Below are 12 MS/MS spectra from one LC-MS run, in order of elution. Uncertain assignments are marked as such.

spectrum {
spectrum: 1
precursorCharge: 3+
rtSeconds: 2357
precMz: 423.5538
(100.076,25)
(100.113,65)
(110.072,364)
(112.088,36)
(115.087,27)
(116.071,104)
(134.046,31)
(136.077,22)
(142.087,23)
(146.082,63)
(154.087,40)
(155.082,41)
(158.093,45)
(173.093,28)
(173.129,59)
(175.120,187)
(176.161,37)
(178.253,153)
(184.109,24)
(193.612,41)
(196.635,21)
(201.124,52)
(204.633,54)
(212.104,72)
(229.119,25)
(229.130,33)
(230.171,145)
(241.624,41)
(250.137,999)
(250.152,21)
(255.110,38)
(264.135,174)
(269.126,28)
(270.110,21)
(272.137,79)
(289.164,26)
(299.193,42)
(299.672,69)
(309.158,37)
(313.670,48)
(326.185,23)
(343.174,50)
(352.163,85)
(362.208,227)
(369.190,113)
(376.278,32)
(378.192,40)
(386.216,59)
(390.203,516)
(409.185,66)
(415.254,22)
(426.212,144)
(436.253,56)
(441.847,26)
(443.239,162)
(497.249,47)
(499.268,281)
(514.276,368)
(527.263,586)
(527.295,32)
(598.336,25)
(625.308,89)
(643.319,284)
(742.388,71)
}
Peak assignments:
m/z 175.120: y(1)
m/z 289.164: y(2)
m/z 386.216: y(3)
m/z 193.612: y(3)++
m/z 443.239: y(4)
m/z 514.276: y(5)
m/z 643.319: y(6)
m/z 742.388: y(7)
m/z 390.203: b(1)
m/z 527.263: b(2)
m/z 264.135: b(2)++
m/z 313.670: b(3)++
m/z 378.192: b(4)++
m/z 158.093: y(1)-NH3
m/z 272.137: y(2)-NH3
m/z 369.190: y(3)-NH3
m/z 426.212: y(4)-NH3
m/z 497.249: y(5)-NH3
m/z 625.308: y(6)-H2O
m/z 362.208: a(1)
m/z 499.268: a(2)
m/z 598.336: a(3)
m/z 155.082: int. GP
m/z 184.109: int. PN-CO
m/z 201.124: int. VE-CO
m/z 212.104: int. PN
m/z 229.119: int. VE
m/z 269.126: int. GPN
m/z 110.072: immonium H
m/z 112.088: immonium R-NH3
m/z 230.171: cleaved tag
Possible identities: {"(tmt)-C(cam)HVEAGPNR": 0.99}

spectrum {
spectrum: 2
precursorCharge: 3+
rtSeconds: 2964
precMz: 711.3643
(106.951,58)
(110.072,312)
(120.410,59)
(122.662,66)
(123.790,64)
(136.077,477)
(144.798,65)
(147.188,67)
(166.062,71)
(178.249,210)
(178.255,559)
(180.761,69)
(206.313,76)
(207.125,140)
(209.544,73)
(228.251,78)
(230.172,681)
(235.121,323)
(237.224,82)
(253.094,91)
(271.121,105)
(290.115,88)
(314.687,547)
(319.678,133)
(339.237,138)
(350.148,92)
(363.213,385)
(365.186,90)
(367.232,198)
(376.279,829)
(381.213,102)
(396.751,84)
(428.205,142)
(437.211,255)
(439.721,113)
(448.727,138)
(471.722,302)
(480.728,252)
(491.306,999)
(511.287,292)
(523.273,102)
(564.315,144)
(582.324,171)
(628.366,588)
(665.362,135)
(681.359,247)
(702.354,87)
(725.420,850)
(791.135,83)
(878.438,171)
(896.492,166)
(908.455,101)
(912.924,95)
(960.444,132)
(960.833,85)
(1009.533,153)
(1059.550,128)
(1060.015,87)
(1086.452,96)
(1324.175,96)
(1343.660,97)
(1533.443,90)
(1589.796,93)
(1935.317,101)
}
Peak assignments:
m/z 376.279: y(1)
m/z 491.306: y(2)
m/z 628.366: y(3)
m/z 314.687: y(3)++
m/z 725.420: y(4)
m/z 363.213: y(4)++
m/z 896.492: y(6)
m/z 1059.550: y(7)
m/z 511.287: b(2)
m/z 582.324: b(3)
m/z 365.186: b(4)++
m/z 437.211: b(6)++
m/z 960.444: b(7)
m/z 480.728: b(7)++
m/z 564.315: b(3)-H2O
m/z 665.362: b(4)-CH4SO
m/z 428.205: b(6)-H2O++
m/z 471.722: b(7)-H2O++
m/z 1009.533: b(8)-CH4SO
m/z 1343.660: b(11)-CH4SO
m/z 207.125: int. PH-CO
m/z 235.121: int. PH
m/z 253.094: int. HD
m/z 350.148: int. PHD
m/z 110.072: immonium H
m/z 136.077: immonium Y
m/z 230.172: cleaved tag
Possible identities: {"(tmt)-H(ox)QAM(ox)SGSLYGNPHDK(tmt)": 0.35}

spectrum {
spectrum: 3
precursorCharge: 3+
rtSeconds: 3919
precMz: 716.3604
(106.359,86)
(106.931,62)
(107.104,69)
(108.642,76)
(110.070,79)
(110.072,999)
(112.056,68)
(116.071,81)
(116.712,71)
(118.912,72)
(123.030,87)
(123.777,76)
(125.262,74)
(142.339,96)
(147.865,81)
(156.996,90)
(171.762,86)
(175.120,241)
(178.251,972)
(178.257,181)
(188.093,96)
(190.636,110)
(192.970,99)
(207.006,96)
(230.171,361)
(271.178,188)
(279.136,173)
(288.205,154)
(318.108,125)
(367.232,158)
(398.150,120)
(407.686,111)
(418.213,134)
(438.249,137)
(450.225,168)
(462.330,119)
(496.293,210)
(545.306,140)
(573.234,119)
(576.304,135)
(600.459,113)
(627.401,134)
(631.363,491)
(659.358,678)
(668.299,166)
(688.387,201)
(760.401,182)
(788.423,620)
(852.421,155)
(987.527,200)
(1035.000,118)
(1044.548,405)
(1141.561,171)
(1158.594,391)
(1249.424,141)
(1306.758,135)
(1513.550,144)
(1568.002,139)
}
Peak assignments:
m/z 175.120: y(1)
m/z 288.205: y(2)
m/z 545.306: y(5)
m/z 659.358: y(6)
m/z 760.401: y(7)
m/z 987.527: y(9)
m/z 1044.548: y(10)
m/z 1158.594: y(11)
m/z 450.225: b(2)
m/z 668.299: b(4)
m/z 852.421: b(6)
m/z 271.178: y(2)-NH3
m/z 1141.561: y(11)-NH3
m/z 788.423: b(6)-CH4SO
m/z 110.072: immonium H
m/z 230.171: cleaved tag
Possible identities: {"(tmt)-GM(diox)M(ox)ALAHNGNLTNAGELR": 0.90}

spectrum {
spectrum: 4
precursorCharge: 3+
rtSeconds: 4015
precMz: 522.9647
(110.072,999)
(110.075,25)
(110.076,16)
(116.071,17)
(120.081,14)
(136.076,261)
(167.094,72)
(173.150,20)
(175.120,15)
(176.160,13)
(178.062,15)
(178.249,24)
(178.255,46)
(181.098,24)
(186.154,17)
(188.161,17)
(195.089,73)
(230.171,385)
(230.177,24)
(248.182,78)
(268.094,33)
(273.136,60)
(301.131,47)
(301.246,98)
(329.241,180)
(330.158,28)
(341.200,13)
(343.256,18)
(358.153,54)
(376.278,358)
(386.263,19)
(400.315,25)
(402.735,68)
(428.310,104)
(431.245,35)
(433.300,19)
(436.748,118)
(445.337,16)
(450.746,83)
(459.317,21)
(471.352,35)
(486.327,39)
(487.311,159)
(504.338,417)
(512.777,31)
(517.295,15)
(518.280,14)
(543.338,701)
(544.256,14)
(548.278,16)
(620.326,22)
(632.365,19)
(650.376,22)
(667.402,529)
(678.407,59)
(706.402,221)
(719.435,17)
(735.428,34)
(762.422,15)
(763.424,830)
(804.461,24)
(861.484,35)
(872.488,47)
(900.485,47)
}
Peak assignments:
m/z 376.278: y(1)
m/z 504.338: y(2)
m/z 667.402: y(3)
m/z 804.461: y(4)
m/z 402.735: y(4)++
m/z 861.484: y(5)
m/z 431.245: y(5)++
m/z 512.777: y(6)++
m/z 329.241: b(1)
m/z 428.310: b(2)
m/z 543.338: b(3)
m/z 706.402: b(4)
m/z 763.424: b(5)
m/z 900.485: b(6)
m/z 450.746: b(6)++
m/z 486.327: y(2)-H2O
m/z 487.311: y(2)-NH3
m/z 650.376: y(3)-NH3
m/z 301.246: a(1)
m/z 400.315: a(2)
m/z 678.407: a(4)
m/z 735.428: a(5)
m/z 872.488: a(6)
m/z 167.094: int. GH-CO
m/z 195.089: int. GH
m/z 273.136: int. HY-CO
m/z 301.131: int. HY
m/z 358.153: int. YGH
m/z 110.072: immonium H
m/z 136.076: immonium Y
m/z 230.171: cleaved tag
Possible identities: {"(tmt)-VVDYGHYQK(tmt)": 0.99}

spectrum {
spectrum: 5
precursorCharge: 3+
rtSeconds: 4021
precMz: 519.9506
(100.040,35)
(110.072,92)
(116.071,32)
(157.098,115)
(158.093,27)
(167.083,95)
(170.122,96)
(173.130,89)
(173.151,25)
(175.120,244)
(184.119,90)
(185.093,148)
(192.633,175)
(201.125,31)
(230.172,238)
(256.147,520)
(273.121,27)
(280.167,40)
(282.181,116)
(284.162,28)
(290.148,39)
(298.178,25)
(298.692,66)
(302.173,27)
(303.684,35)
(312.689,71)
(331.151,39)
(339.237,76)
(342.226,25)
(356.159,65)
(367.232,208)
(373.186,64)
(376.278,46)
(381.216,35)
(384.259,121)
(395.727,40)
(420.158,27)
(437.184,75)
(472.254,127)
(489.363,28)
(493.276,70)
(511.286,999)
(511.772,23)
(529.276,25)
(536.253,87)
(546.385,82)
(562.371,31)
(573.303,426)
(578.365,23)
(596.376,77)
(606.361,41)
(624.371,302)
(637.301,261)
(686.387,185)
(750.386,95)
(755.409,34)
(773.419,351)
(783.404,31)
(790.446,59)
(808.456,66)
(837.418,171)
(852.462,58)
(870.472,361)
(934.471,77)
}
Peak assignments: nothing assigned
Possible identities: no confident match

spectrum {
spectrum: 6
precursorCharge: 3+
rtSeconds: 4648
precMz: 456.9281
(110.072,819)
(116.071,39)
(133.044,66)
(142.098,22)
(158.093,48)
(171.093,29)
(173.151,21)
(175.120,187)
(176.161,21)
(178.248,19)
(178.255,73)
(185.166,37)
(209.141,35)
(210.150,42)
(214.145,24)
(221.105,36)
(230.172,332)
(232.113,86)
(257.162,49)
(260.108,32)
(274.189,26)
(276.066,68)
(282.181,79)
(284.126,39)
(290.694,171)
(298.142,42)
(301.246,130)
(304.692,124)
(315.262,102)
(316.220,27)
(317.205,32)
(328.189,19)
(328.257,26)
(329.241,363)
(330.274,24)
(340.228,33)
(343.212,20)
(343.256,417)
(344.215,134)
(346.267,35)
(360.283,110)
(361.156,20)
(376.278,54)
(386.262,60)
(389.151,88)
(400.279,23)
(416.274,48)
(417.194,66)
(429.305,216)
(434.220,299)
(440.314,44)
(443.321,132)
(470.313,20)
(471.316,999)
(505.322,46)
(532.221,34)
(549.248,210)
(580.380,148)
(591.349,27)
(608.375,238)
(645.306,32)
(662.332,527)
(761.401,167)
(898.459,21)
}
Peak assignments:
m/z 175.120: y(1)
m/z 274.189: y(2)
m/z 434.220: y(3)
m/z 549.248: y(4)
m/z 662.332: y(5)
m/z 761.401: y(6)
m/z 898.459: y(7)
m/z 343.256: b(1)
m/z 471.316: b(2)
m/z 608.375: b(3)
m/z 304.692: b(3)++
m/z 158.093: y(1)-NH3
m/z 257.162: y(2)-NH3
m/z 417.194: y(3)-NH3
m/z 532.221: y(4)-NH3
m/z 645.306: y(5)-NH3
m/z 591.349: b(3)-NH3
m/z 315.262: a(1)
m/z 443.321: a(2)
m/z 580.380: a(3)
m/z 232.113: int. C(cam)V-CO
m/z 260.108: int. C(cam)V
m/z 276.066: int. DC(cam)
m/z 328.189: int. VLD
m/z 389.151: int. LDC(cam)
m/z 110.072: immonium H
m/z 133.044: immonium C(cam)
m/z 230.172: cleaved tag
Possible identities: {"(tmt)-LQHVLDC(cam)VR": 0.99}

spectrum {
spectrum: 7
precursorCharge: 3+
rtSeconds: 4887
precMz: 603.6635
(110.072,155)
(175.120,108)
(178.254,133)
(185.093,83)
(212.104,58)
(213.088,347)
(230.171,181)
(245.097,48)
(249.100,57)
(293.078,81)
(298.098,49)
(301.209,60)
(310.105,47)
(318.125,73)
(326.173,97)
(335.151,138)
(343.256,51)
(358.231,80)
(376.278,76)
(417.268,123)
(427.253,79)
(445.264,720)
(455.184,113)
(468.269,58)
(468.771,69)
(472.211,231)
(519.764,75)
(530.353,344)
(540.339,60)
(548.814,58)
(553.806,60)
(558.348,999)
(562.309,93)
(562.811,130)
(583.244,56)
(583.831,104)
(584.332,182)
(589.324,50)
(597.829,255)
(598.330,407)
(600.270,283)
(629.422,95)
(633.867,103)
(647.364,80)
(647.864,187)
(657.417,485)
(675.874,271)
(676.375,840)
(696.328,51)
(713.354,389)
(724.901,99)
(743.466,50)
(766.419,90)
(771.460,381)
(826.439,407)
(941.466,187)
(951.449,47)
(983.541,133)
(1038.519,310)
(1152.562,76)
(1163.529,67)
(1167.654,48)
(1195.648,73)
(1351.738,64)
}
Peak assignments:
m/z 175.120: y(1)
m/z 335.151: y(2)
m/z 472.211: y(3)
m/z 600.270: y(4)
m/z 713.354: y(5)
m/z 826.439: y(6)
m/z 941.466: y(7)
m/z 1038.519: y(8)
m/z 519.764: y(8)++
m/z 1152.562: y(9)
m/z 301.209: b(1)
m/z 358.231: b(2)
m/z 445.264: b(3)
m/z 558.348: b(4)
m/z 657.417: b(5)
m/z 771.460: b(6)
m/z 983.541: b(8)
m/z 318.125: y(2)-NH3
m/z 455.184: y(3)-NH3
m/z 583.244: y(4)-NH3
m/z 696.328: y(5)-NH3
m/z 427.253: b(3)-H2O
m/z 540.339: b(4)-H2O
m/z 417.268: a(3)
m/z 530.353: a(4)
m/z 629.422: a(5)
m/z 743.466: a(6)
m/z 185.093: int. PD-CO
m/z 212.104: int. NP
m/z 213.088: int. PD
m/z 298.098: int. HC(cam)
m/z 326.173: int. PDI
m/z 110.072: immonium H
m/z 230.171: cleaved tag
Possible identities: {"(tmt)-AGSLVNPDILQHC(cam)R": 0.99}

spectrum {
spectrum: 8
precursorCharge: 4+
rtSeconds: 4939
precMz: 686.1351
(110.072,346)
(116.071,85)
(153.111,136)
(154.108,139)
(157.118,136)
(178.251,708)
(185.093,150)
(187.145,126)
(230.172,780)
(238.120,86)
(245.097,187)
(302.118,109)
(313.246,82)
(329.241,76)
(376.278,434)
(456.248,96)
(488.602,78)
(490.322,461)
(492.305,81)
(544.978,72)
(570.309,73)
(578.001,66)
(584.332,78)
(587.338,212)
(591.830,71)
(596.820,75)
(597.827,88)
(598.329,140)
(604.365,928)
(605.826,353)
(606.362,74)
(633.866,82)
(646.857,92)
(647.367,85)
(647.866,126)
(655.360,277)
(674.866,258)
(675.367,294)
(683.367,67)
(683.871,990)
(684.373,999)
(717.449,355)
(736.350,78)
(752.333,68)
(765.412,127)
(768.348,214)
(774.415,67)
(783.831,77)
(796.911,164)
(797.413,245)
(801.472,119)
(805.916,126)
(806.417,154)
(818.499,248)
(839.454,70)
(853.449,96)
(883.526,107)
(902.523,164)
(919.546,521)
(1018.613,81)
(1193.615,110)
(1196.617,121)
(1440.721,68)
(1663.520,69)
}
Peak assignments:
m/z 376.278: y(1)
m/z 490.322: y(2)
m/z 604.365: y(3)
m/z 717.449: y(4)
m/z 818.499: y(5)
m/z 919.546: y(6)
m/z 1018.613: y(7)
m/z 570.309: b(8)++
m/z 605.826: b(9)++
m/z 655.360: b(10)++
m/z 683.871: b(11)++
m/z 456.248: b(11)+++
m/z 488.602: b(12)+++
m/z 805.916: b(13)++
m/z 587.338: y(3)-NH3
m/z 801.472: y(5)-NH3
m/z 902.523: y(6)-NH3
m/z 1193.615: b(9)-NH3
m/z 596.820: b(9)-H2O++
m/z 674.866: b(11)-H2O++
m/z 796.911: b(13)-H2O++
m/z 853.449: b(14)-H2O++
m/z 185.093: int. PS
m/z 245.097: int. PM(ox)
m/z 302.118: int. GPM(ox)
m/z 110.072: immonium H
m/z 230.172: cleaved tag
m/z 675.367: b(11)-H2O++ iso1
m/z 684.373: b(11)++ iso1
m/z 797.413: b(13)-H2O++ iso1
m/z 806.417: b(13)++ iso1
Possible identities: {"(tmt)-IH(ox)RPSDTSAVGPM(ox)LVTTLNNK(tmt)": 0.30, "(tmt)-IHRP(ox)SDTSAVGPM(ox)LVTTLNNK(tmt)": 0.30}

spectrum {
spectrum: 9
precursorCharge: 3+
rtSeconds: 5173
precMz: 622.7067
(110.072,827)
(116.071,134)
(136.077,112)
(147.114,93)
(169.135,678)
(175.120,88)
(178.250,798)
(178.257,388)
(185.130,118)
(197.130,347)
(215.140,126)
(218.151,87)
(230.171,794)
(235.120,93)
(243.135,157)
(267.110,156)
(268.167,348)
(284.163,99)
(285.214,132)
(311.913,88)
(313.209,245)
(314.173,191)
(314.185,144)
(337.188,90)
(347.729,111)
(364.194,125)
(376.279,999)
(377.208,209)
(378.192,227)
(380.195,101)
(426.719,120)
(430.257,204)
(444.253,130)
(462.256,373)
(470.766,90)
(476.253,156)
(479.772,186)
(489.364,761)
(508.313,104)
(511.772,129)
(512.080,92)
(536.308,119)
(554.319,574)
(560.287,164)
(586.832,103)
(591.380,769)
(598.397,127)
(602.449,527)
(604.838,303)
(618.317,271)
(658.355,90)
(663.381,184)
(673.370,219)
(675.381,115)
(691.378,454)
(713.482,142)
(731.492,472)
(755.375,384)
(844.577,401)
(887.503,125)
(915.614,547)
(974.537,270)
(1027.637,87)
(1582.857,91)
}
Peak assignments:
m/z 376.279: y(1)
m/z 489.364: y(2)
m/z 602.449: y(3)
m/z 731.492: y(4)
m/z 844.577: y(5)
m/z 915.614: y(6)
m/z 377.208: b(1)
m/z 618.317: b(3)
m/z 755.375: b(4)
m/z 378.192: b(4)++
m/z 426.719: b(5)++
m/z 476.253: b(6)++
m/z 511.772: b(7)++
m/z 713.482: y(4)-H2O
m/z 554.319: b(3)-CH4SO
m/z 691.378: b(4)-CH4SO
m/z 887.503: b(6)-CH4SO
m/z 268.167: int. PVA
m/z 314.173: int. ALE
m/z 110.072: immonium H
m/z 230.171: cleaved tag
Possible identities: {"(tmt)-M(ox)P(ox)QHPVALELIK(tmt)": 0.70}

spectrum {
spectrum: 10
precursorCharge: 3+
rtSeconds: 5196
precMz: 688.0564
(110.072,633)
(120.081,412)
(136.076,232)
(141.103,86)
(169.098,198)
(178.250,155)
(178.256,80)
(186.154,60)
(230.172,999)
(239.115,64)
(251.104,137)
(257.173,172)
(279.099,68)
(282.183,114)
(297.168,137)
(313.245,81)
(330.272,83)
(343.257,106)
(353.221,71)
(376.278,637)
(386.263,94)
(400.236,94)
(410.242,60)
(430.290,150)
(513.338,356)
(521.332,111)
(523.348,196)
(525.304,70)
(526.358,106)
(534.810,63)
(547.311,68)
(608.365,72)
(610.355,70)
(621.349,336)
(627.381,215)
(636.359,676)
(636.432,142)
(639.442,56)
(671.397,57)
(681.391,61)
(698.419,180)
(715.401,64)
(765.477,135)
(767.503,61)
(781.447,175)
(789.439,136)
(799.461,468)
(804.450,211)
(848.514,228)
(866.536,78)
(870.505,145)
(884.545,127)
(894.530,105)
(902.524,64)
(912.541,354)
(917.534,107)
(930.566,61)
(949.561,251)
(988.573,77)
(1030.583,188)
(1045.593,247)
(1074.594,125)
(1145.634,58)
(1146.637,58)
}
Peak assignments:
m/z 376.278: y(1)
m/z 523.348: y(2)
m/z 636.432: y(3)
m/z 765.477: y(4)
m/z 343.257: b(1)
m/z 430.290: b(2)
m/z 671.397: b(4)
m/z 799.461: b(6)
m/z 912.541: b(7)
m/z 525.304: b(8)++
m/z 848.514: y(5)-CH4SO
m/z 949.561: y(6)-CH4SO
m/z 781.447: b(6)-H2O
m/z 894.530: b(7)-H2O
m/z 884.545: a(7)
m/z 110.072: immonium H
m/z 120.081: immonium F
m/z 230.172: cleaved tag
Possible identities: {"(tmt)-ISP(ox)QAGLHTM(ox)ELFK(tmt)": 0.70}

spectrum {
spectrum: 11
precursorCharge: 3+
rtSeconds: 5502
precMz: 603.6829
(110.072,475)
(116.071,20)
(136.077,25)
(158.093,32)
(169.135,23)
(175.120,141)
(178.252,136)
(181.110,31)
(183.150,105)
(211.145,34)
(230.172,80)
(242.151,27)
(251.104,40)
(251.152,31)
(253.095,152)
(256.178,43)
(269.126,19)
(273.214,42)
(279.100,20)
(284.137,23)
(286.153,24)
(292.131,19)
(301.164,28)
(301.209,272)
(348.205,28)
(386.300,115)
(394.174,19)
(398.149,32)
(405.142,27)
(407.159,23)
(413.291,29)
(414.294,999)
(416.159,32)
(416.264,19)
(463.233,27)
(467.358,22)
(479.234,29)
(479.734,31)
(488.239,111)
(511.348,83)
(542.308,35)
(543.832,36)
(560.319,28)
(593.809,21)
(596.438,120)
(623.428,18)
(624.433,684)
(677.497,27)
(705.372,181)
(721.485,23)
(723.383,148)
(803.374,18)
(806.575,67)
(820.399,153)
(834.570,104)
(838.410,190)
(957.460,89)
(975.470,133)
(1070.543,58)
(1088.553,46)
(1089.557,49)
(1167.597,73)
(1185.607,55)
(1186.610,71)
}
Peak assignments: nothing assigned
Possible identities: no peptide assigned

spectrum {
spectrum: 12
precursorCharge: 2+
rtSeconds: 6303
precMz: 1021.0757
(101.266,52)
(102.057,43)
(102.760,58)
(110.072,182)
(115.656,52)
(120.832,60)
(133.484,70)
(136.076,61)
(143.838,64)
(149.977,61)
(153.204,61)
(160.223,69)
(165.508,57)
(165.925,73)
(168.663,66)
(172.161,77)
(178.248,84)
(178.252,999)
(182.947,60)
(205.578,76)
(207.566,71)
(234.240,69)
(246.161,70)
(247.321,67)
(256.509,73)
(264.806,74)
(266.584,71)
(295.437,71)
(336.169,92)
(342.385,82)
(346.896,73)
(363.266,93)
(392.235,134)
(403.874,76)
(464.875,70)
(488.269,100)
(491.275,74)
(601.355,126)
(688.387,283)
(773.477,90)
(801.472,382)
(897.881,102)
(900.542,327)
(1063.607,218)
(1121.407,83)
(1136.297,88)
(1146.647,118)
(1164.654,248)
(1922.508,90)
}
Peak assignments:
m/z 488.269: b(3)
m/z 601.355: b(4)
m/z 688.387: b(5)
m/z 801.472: b(6)
m/z 900.542: b(7)
m/z 1063.607: b(8)
m/z 1164.654: b(9)
m/z 1146.647: b(9)-H2O
m/z 773.477: a(6)
m/z 110.072: immonium H
m/z 136.076: immonium Y
Possible identities: {"(tmt)-GSNLSIVYTPLHGAGNVL": 0.90}

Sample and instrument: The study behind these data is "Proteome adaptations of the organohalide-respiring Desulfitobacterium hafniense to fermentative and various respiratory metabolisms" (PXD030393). The material is from Desulfitobacterium hafniense DCB-2. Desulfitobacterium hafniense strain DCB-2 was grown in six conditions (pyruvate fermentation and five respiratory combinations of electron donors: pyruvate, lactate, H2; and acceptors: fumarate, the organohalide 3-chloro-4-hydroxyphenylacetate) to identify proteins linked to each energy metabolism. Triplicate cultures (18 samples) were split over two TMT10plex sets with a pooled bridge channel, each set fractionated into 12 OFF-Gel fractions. Cell pellets sonicated, SDS-solubilised, FASP digestion with Lys-C/trypsin, TMT10plex labelling, pooled, OFF-Gel fractionation into 12 fractions; nano RP C18 LC on Orbitrap Fusion Lumos, top-speed DDA with HCD. The sample: strain: DCB-2; material: cells; extract: OFF-Gel peptide fraction; fraction: 09. enzyme=trypsin. Acquisition details: instrument Orbitrap Fusion Lumos, fragmentation HCD.